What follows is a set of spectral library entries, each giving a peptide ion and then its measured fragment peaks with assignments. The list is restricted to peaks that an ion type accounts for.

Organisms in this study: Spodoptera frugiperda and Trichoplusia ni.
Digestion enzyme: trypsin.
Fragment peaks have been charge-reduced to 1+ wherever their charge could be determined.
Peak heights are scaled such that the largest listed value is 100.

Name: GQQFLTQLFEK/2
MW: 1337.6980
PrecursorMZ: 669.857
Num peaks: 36
120.081 100 immonium F
129.102 29 y1-H2O
130.086 21 y1-NH3
147.113 38 y1
158.092 8 a2
169.061 63 b2-NH3
186.087 86 b2
197.129 7 int. LT-H2O
212.103 6 int. TQ-H2O
215.139 7 int. LT
230.112 24 int. TQ
233.165 45 int. FL-CO
242.150 9 int. QL
249.122 7 int. FE-CO
258.146 22 y2-H2O
261.160 34 int. FL
276.156 19 y2
277.117 11 int. FE
297.119 29 b3-NH3
314.146 30 b3
325.186 10 int. LTQ-H2O
343.197 37 int. LTQ
389.219 9 int. QFL
423.224 47 y3
456.284 6 int. LTQL
461.213 6 b4
490.267 14 int. QFLT
536.308 32 y4
647.344 13 y5-NH3
664.369 14 y5
765.415 55 y6
878.497 39 y7
1025.568 33 y8
1135.615 22 y9-H2O
1136.602 13 y9-NH3
1153.627 9 y9
P(correct): 99%

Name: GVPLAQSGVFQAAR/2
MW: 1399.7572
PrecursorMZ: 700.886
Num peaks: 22
120.081 41 immonium F
129.102 51 a2
158.092 5 y1-NH3
175.119 35 y1
183.149 90 int. PL-CO
200.103 9 int. AQ
211.144 62 int. PL
226.155 21 a3
254.148 14 b3
282.181 34 int. PLA
317.190 6 y3
592.321 20 y5
691.392 6 y6
748.409 39 y7
835.441 69 y8
945.491 8 y9-H2O
946.477 13 y9-NH3
963.499 58 y9
1017.512 10 y10-NH3
1034.536 100 y10
1147.624 23 y11
1244.675 32 y12
P(correct): 99%

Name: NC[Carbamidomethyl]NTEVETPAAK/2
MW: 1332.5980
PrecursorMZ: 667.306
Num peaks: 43
129.102 16 y1-H2O
130.087 8 y1-NH3
133.043 10 immonium C(cam)
141.102 3 int. PA-CO
147.113 15 y1
169.097 8 int. PA
200.139 5 y2-H2O
201.123 3 y2-NH3
213.087 6 int. TE-H2O
216.098 11 int. NT
218.150 21 y2
229.118 3 int. EV
231.098 5 int. TE
240.134 14 int. PAA
247.086 10 a2
258.055 17 b2-NH3
270.144 4 int. TPA
275.081 53 b2
289.187 8 y3
327.130 3 int. NTE-H2O
330.166 5 int. TEV
341.182 4 int. TPAA
345.141 4 int. NTE
368.229 5 y4-H2O
372.098 3 b3-NH3
376.129 3 int. C[Carbamidomethyl]NT
386.240 100 y4
389.124 7 b3
469.278 6 y5-H2O
473.146 4 b4-NH3
487.288 29 y5
490.171 3 b4
598.321 8 y6-H2O
616.329 28 y6
697.386 3 y7-H2O
715.399 29 y7
826.432 6 y8-H2O
844.442 17 y8
927.480 5 y9-H2O
945.489 14 y9
1041.519 5 y10-H2O
1042.508 8 y10-NH3
1059.531 15 y10
P(correct): 99%

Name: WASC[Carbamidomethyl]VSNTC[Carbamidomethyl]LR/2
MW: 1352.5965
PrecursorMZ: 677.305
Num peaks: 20
133.043 9 immonium C(cam)
159.092 78 immonium W
175.119 54 y1
230.129 45 a2
248.070 17 int. SC[Carbamidomethyl]
258.124 32 b2
271.176 10 y2-NH3
288.203 7 y2
345.155 13 b3
448.234 7 y3
549.283 12 y4
663.325 16 y5
733.331 8 y6-NH3
750.356 91 y6
849.424 49 y7
1009.455 36 y8
1079.469 6 y9-NH3
1096.487 100 y9
1149.510 6 y10-H2O
1167.525 44 y10
P(correct): 99%

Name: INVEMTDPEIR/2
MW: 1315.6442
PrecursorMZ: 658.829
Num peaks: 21
158.092 4 y1-NH3
175.119 28 y1
186.123 12 int. NV-CO
200.139 7 a2
201.124 10 int. VE-CO
211.108 10 b2-NH3
214.119 7 int. NV
227.102 4 int. PE
228.134 57 b2
229.118 9 int. VE
288.203 26 y2
327.203 8 b3
343.162 4 int. NVE
497.273 6 y4-NH3
514.299 100 y4
629.323 5 y5
730.372 7 y6
861.412 20 y7
972.438 5 y8-H2O
990.456 22 y8
1089.523 16 y9
P(correct): 99%